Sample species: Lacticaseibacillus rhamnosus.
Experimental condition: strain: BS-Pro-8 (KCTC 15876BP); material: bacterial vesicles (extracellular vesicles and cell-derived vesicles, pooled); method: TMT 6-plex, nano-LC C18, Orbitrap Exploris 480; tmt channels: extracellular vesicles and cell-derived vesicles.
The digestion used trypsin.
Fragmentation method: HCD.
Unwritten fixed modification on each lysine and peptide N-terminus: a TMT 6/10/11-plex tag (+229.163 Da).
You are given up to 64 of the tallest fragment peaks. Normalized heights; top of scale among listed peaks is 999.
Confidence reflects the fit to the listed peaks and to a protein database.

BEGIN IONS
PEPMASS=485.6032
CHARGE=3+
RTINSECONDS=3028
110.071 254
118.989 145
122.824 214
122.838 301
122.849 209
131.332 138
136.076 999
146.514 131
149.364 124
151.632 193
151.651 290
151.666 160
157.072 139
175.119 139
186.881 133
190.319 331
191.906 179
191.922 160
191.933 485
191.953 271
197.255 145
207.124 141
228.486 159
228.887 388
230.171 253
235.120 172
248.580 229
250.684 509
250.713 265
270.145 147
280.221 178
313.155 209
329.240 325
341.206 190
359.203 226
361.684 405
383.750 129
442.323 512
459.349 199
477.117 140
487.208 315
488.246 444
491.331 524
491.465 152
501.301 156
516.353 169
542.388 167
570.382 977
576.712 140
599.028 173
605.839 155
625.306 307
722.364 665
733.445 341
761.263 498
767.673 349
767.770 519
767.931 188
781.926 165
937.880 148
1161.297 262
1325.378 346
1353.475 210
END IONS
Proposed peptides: {"VIQYPHESPR": "99%"}
Chemical formula: C63[13C]4H104N17[15N]O18
Theoretical neutral mass: 1453.7881 Da
Mass error: -0.2 ppm
Bond coverage: 8 of 9
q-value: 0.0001
Order taken from the database: S8-P9
Peak identities: 175.119: y1+, 359.203: y3+, 488.246: y4+, 625.306: y5+, 313.155: y5++, 722.364: y6+, 361.684: y6++, 329.240: b1+, 442.323: b2+, 570.382: b3+, 733.445: b4+, 542.388: a3+, 110.071: immonium H, 136.076: immonium Y, 230.171: cleaved tag